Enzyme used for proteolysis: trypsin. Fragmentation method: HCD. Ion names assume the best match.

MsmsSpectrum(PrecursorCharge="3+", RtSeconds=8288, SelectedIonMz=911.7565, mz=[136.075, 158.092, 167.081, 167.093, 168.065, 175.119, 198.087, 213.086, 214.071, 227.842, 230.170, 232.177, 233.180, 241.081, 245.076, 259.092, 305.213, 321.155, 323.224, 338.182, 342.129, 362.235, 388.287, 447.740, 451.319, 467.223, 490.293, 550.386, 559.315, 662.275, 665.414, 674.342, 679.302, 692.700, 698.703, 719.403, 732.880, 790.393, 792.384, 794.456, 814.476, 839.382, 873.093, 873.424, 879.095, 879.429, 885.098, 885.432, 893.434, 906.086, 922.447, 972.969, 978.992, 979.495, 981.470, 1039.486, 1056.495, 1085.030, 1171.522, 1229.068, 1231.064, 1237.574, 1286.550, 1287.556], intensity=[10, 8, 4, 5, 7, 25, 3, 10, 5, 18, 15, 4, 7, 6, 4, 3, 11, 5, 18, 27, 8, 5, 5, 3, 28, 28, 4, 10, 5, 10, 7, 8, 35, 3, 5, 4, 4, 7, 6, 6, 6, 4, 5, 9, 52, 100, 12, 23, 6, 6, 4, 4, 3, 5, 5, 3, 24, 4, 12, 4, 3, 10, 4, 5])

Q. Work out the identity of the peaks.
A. 175.119 = y1, 338.182 = y2, 467.223 = y3, 679.302 = y5, 792.384 = y6, 893.434 = y7, 1056.495 = y8, 1171.522 = y9, 1286.550 = y10, 981.470 = y13 2+, 362.235 = b1, 490.293 = b2, 839.382 = b9 2+, 158.092 = y1-NH3, 321.155 = y2-NH3, 662.275 = y5-NH3, 559.315 = b3-H3PO4, 674.342 = b4-H3PO4, 732.880 = b8-H3PO4 2+, 790.393 = b9-H3PO4 2+, 922.447 = b11-H3PO4 2+, 978.992 = b12-H3PO4 2+, 1085.030 = b14-H3PO4 2+, 879.095 = precursor-H3PO4 3+, 906.086 = precursor-NH3 3+, 213.086 = int(PD), 245.076 = int(DE), 342.129 = int(PDE), 136.075 = imm. Y, 305.213 = intact tag, 879.429 = precursor-H3PO4 3+ 13C, 979.495 = b12-H3PO4 2+ 13C, 1287.556 = y10 13C

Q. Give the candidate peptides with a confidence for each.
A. (+304.21)-GQS(+79.97)DENK(+304.21)DDYTIPDEYR
Confidence: 0.99

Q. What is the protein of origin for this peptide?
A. Matrin-3 (MATR3, P43243), residues 764 to 780.

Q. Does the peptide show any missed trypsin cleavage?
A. Yes; the enzyme missed 1, after K7.